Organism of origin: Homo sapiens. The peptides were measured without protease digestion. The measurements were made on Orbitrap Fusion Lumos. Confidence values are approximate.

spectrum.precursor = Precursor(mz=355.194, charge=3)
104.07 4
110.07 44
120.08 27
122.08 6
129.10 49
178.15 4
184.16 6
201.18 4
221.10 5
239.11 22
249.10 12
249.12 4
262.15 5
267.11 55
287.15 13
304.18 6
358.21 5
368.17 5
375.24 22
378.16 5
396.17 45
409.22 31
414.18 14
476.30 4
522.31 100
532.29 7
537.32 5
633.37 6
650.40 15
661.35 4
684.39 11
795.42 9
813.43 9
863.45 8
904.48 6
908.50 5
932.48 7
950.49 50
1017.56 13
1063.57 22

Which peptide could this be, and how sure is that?
HEFKFRSI (secure, 99%)

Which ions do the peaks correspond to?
{"375.24": "y3", "522.31": "y4", "650.40": "y5", "267.11": "b2", "414.18": "b3", "932.48": "b7", "358.21": "y3-NH3", "633.37": "y5-NH3", "908.50": "y7-H2O", "249.10": "b2-H2O", "396.17": "b3-H2O", "239.11": "a2", "904.48": "a7", "532.29": "parent(2+)", "1063.57": "parent", "304.18": "internal-FR", "110.07": "Imm-H", "120.08": "Imm-F"}

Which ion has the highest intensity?
m/z 522.31: y4, the last 4 residues (FRSI), charge 1+.